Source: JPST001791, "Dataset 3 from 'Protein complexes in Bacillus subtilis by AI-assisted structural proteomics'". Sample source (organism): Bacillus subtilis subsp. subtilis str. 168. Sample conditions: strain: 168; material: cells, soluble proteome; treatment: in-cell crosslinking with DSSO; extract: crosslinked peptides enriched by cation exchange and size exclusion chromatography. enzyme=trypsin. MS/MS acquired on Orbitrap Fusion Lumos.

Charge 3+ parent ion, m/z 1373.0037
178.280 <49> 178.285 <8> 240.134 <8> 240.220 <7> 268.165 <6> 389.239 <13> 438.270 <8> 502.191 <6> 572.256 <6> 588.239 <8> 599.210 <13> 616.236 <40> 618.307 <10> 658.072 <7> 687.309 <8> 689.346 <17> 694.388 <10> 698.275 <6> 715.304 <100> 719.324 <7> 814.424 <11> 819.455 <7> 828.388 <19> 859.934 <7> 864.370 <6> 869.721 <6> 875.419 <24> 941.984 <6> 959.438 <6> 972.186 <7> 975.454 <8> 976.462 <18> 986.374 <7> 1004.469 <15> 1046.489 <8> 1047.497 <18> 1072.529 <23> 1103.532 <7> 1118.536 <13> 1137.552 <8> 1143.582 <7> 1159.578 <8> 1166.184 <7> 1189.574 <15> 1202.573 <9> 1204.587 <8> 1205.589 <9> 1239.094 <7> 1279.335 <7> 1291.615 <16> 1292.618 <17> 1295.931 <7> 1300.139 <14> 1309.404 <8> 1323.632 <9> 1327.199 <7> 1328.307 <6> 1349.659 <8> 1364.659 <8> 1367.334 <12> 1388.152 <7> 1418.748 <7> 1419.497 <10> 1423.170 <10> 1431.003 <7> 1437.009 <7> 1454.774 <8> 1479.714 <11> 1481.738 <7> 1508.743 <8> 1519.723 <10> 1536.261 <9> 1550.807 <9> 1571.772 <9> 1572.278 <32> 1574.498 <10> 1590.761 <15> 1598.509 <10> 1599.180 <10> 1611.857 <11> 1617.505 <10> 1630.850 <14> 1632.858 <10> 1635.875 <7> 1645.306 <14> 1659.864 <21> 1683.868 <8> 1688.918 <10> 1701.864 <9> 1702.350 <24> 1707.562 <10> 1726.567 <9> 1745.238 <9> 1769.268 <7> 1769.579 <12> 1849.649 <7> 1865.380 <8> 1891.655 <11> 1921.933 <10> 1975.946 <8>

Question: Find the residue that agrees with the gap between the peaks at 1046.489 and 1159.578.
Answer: Taking the difference yields 113.089, in agreement with leucine or isoleucine (L/I), residue mass 113.084.

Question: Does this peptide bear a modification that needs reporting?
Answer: Yes, the peptide bears cyclisation to pyroglutamate on the N-terminus.

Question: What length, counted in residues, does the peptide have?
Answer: Residues: 36.

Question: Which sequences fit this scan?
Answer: [-17.0265]-QEFNNVLFALLAEKDEEPQAEKAEVSTVEWANDLEK
P(correct): 99%

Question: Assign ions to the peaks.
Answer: 389.239 -> y3; 502.191 -> b4; 588.239 -> a5; 599.210 -> b5-NH3; 616.236 -> b5; 618.307 -> y5; 687.309 -> a6; 689.346 -> y6; 698.275 -> b6-NH3; 715.304 -> b6; 828.388 -> b7; 859.934 -> y15^2; 875.419 -> y7; 975.454 -> b8; 1004.469 -> y8; 1046.489 -> b9; 1072.529 -> y19^2; 1103.532 -> y9; 1159.578 -> b10; 1204.587 -> y10; 1205.589 -> y10 isotope; 1291.615 -> y11; 1292.618 -> y11 isotope; 1367.334 -> precursor-NH3^3; 1423.170 -> y25^2; 1479.714 -> y26^2; 1519.723 -> y13; 1536.261 -> y27^2; 1571.772 -> y28^2; 1572.278 -> y28^2 isotope; 1590.761 -> y14; 1645.306 -> y29^2; 1701.864 -> y30^2

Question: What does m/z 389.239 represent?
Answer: m/z 389.239 is due to y3, that is, the last 3 residues (LEK), charge 1+.

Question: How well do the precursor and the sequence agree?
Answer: Using the theoretical m/z of 1373.0023, one obtains an error of +1.0 ppm.